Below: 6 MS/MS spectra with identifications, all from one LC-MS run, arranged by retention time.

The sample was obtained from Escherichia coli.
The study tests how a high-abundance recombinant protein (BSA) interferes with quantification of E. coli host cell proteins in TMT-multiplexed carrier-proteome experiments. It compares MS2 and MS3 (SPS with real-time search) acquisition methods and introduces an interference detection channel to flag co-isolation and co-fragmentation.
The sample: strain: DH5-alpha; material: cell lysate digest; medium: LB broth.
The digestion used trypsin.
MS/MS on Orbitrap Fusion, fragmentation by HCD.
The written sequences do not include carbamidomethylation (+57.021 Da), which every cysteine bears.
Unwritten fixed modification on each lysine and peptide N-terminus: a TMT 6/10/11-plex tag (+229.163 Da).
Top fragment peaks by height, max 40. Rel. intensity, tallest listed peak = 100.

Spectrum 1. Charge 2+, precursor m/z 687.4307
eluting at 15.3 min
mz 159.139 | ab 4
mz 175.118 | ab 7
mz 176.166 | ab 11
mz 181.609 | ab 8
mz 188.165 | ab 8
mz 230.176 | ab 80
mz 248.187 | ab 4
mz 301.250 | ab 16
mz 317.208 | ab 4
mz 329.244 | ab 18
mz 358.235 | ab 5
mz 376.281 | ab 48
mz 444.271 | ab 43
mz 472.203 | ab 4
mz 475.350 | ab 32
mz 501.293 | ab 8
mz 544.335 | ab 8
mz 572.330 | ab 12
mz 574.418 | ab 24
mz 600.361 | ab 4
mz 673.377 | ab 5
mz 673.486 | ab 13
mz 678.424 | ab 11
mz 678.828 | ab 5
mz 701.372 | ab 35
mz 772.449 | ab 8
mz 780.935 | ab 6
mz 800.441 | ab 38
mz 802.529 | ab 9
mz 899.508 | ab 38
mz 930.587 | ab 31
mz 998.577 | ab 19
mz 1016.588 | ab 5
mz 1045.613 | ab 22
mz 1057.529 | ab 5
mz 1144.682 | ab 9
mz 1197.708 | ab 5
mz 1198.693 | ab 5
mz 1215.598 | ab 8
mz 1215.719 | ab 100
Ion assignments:
376.281: y1
444.271: b2
899.508: b7
800.441: b6
701.372: b5
475.350: y2
930.587: y7
574.418: y3
1045.613: y8
998.577: b8
329.244: b1
301.250: a1
673.486: y4
572.330: b4
678.424: p-H2O++
802.529: y5
544.335: a4
772.449: a6
501.293: b3
673.377: a5
Peptide candidates:
1. VDGAEVVVK | 99%
Elemental formula: C56[13C]8H110N12[15N]2O18; Bonds covered: 8 of 8; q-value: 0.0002; Order not fixed by the main ion series: none

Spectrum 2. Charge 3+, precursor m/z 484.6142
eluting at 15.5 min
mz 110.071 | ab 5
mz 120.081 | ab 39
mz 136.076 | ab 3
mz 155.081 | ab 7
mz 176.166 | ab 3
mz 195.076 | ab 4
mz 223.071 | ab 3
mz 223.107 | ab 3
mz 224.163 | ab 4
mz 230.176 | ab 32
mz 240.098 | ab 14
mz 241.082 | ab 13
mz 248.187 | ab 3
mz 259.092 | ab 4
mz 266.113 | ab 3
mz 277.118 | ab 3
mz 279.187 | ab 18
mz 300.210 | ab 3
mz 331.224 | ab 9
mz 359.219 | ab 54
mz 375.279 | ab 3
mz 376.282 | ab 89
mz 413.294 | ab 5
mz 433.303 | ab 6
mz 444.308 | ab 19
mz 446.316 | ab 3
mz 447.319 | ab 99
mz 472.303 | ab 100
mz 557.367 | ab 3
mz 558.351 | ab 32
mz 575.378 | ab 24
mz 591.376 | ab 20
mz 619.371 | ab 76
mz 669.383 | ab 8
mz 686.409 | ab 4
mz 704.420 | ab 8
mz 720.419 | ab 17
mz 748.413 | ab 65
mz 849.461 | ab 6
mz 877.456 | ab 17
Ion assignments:
472.303: b2
447.319: y2
376.282: y1
619.371: b3
748.413: b4
359.219: b1
120.081: imm F
558.351: y3-NH3
575.378: y3
591.376: a3
444.308: a2
877.456: b5
720.419: a4
331.224: a1
704.420: y4
849.461: a5
686.409: y4-H2O
224.163: y2++
557.367: y3-H2O
Peptide candidates:
1. ELFEEQAK | 99%
Elemental formula: C60[13C]8H108N12[15N]2O20; Bonds covered: 7 of 7; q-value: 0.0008; Order not fixed by the main ion series: none

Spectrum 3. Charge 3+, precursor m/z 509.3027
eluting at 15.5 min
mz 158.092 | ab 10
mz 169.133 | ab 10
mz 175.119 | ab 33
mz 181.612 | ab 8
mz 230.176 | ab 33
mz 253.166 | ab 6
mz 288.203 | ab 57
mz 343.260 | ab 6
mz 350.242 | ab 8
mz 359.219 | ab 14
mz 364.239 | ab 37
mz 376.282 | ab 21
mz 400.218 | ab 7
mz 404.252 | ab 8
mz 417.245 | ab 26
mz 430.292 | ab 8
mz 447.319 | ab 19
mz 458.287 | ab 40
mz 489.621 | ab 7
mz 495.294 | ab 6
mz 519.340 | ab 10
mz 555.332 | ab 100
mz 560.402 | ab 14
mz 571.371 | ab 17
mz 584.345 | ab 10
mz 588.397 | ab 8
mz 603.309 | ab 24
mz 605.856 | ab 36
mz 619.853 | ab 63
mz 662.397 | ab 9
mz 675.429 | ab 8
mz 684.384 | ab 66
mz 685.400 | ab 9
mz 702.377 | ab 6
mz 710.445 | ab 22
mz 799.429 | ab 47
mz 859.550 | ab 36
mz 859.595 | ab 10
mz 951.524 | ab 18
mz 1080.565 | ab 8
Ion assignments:
555.332: b8++
619.853: b9++
288.203: y2
799.429: y7
364.239: b4++
175.119: y1
417.245: y3
603.309: y5
710.445: b4-NH3
158.092: y1-NH3
584.345: y10++
404.252: b5-NH3++
400.218: y7++
702.377: y6
Peptide candidates:
1. EVLRPVADELR | 99%
Elemental formula: C64[13C]4H117N18[15N]O20; Bonds covered: 7 of 10; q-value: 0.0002; Order not fixed by the main ion series: V2-R4, A7-D8

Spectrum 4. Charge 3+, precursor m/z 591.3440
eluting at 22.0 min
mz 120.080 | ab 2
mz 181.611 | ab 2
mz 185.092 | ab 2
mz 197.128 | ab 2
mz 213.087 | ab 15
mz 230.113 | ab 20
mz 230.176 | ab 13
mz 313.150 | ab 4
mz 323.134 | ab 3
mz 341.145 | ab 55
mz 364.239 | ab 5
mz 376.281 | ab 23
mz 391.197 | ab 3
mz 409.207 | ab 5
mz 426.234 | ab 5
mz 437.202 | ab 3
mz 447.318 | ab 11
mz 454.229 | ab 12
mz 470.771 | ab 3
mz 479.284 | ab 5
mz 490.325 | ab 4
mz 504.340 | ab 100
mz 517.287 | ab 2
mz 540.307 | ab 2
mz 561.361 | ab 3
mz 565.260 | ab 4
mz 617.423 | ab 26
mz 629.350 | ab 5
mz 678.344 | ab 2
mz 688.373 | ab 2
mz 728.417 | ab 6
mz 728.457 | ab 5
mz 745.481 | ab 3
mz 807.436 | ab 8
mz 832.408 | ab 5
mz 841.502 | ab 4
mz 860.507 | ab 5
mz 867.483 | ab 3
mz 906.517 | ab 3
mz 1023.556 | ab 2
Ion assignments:
376.281: y1
728.417: b5
629.350: b4
490.325: y2
841.502: b6
561.361: y3
Peptide candidates:
1. AEAQVIIEQANK | 90%
Elemental formula: C72[13C]8H136N18[15N]2O24; Bonds covered: 6 of 11; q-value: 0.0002; Order not fixed by the main ion series: A1-Q4, I7-Q9

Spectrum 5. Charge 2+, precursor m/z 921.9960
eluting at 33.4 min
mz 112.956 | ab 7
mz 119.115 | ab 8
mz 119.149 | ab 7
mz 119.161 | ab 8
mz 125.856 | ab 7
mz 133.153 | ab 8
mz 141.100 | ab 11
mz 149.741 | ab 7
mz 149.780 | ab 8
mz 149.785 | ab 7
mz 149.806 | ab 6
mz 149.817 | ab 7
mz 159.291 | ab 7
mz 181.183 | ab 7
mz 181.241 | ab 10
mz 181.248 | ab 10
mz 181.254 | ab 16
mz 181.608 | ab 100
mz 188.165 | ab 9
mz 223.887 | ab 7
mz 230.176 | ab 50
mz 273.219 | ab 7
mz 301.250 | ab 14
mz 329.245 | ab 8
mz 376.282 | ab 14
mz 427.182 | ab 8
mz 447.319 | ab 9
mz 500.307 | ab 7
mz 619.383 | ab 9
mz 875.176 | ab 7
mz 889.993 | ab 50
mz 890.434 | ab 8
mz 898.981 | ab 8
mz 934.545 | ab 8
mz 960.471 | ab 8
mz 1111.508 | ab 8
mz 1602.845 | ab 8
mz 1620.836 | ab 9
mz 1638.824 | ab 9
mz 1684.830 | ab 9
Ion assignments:
301.250: a1
376.282: y1
447.319: y2
1111.508: b8
960.471: b7-CH4SO
329.245: b1
934.545: y7
500.307: b3
Peptide candidates:
1. VGNFM(+15.99)DDSAITAK | 90%
Elemental formula: C74[13C]8H133N17[15N]2O26S; Bonds covered: 6 of 12; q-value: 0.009; Order not fixed by the main ion series: G2-N3, F4-D6, D7-S8, A9-T11

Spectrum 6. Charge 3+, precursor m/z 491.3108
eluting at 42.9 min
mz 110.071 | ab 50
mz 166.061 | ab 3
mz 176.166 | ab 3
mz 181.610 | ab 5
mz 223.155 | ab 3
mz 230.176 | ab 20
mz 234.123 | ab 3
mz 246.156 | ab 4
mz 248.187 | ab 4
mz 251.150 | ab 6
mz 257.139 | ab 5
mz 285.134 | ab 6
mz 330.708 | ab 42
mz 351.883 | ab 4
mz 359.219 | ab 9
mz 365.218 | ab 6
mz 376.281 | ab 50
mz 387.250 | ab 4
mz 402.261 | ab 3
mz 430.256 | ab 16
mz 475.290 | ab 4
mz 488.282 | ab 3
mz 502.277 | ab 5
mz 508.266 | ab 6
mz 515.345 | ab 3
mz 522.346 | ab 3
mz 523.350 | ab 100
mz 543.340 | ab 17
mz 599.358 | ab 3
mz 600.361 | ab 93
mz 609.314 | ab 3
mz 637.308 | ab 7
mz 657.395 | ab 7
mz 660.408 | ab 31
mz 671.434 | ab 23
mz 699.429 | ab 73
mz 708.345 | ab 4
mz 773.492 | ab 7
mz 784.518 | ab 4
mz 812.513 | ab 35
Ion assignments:
523.350: y2
600.361: b4
699.429: b5
376.281: y1
110.071: imm H
330.708: y3++
812.513: b6
660.408: y3
671.434: a5
543.340: b3
430.256: b2
359.219: b1
773.492: y4
251.150: int LH
285.134: int HF
257.139: int HF-CO
784.518: a6
387.250: y4++
475.290: b7++
223.155: int LH-CO
402.261: a2
515.345: a3
Peptide candidates:
1. EALGVLHFK | 99%
Elemental formula: C64[13C]8H116N14[15N]2O16; Bonds covered: 8 of 8; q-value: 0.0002; Order not fixed by the main ion series: none